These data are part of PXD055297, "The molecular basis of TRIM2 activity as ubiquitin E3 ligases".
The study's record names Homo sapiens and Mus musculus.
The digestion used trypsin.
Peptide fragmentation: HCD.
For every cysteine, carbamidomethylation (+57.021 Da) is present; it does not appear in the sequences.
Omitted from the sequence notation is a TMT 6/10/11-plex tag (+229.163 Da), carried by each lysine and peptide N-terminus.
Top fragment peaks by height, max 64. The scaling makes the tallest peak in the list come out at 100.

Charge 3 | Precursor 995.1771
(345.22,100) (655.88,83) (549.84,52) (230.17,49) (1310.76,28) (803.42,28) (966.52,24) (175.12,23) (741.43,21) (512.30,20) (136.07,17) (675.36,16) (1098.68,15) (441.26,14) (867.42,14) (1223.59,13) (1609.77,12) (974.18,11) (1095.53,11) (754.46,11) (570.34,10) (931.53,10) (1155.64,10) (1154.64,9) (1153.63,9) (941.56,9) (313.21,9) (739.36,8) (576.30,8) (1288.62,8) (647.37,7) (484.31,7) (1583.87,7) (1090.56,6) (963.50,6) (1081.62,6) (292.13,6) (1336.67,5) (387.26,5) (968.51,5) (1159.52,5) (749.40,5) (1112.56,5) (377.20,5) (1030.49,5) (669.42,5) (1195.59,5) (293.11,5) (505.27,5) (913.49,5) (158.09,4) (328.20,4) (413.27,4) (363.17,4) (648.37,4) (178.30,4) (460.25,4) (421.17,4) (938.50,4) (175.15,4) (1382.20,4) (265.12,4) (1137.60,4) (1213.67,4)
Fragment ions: 345.22 y3, 655.88 y10^2, 549.84 y8^2, 230.17 tag ion, 1310.76 y10, 803.42 b5-CH4SO, 175.12 y1, 741.43 y7, 512.30 b3-CH4SO, 136.07 immonium Y, 675.36 b4-CH4SO, 1098.68 y8, 441.26 b2-CH4SO, 867.42 b5, 1223.59 b8-CH4SO, 1609.77 b12-CH4SO, 1095.53 b7-CH4SO, 570.34 internal-PDK, 739.36 b4, 576.30 b3, 647.37 y10-NH3^2, 1583.87 y13, 292.13 internal-YQ, 1336.67 b9-CH4SO, 968.51 y16-H2O^2, 1159.52 b7, 377.20 b1, 1030.49 b6, 293.11 internal-YE, 505.27 b2, 158.09 y1-NH3, 328.20 y3-NH3, 363.17 internal-QAY, 460.25 y4, 421.17 internal-QYE, 265.12 internal-YE-CO
Proposed peptides:
1. M[Oxidation]QAYQYEQISADPDKPLADGIR - 0.99
Modifications: oxidation on M1; Molecular formula: C125[13C]8H209N31[15N]2O42S; Calculated monoisotopic mass: 2982.5163 Da; Share of listed intensity explained: 76%; Bonds covered: 14 of 21; Precursor neutral mass: 2982.509 Da